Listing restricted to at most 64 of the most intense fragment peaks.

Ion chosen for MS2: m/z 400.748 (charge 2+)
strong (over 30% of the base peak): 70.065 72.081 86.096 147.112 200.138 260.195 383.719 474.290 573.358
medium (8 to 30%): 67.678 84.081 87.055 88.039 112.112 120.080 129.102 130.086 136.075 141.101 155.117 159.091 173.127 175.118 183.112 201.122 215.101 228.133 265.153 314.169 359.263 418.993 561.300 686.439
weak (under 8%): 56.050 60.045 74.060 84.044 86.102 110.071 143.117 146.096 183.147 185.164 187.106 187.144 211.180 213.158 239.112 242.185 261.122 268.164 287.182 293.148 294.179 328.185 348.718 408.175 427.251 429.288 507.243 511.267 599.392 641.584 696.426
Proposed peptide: NLVDVLK
Confidence: secure, 99%
Other candidates: -
Elemental formula: C36H65N9O11
Calculated mass: 799.4804 Da
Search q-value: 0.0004
Protein's organism: Canis lupus
Measured neutral mass: 799.481 Da
Residues the ladder does not order: none
Fragment matches: 86.096 (immonium L/I), 200.138 (a2+), 72.081 (immonium V), 573.358 (y5+), 474.290 (y4+), 147.112 (y1+), 260.195 (y2+), 129.102 (y1-H2O+), 314.169 (VDV internal), 87.055 (a1+), 88.039 (immonium D), 84.081 (immonium K-NH3), 130.086 (y1-NH3+), 359.263 (y3+), 215.101 (VD internal), 228.133 (b2+), 686.439 (y6+), 328.185 (LVD internal), 185.164 (LV-CO internal), 213.158 (LV internal), 187.106 (VD-CO internal), 287.182 (y5++), 242.185 (y2-H2O+), 427.251 (LVDV internal)

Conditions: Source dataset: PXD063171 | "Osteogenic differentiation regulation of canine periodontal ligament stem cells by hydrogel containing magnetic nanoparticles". Species sampled: Canis lupus lupus. Experimental condition: material: periodontal ligament stem cells. Digestion enzyme: trypsin. Instrument used: Q Exactive.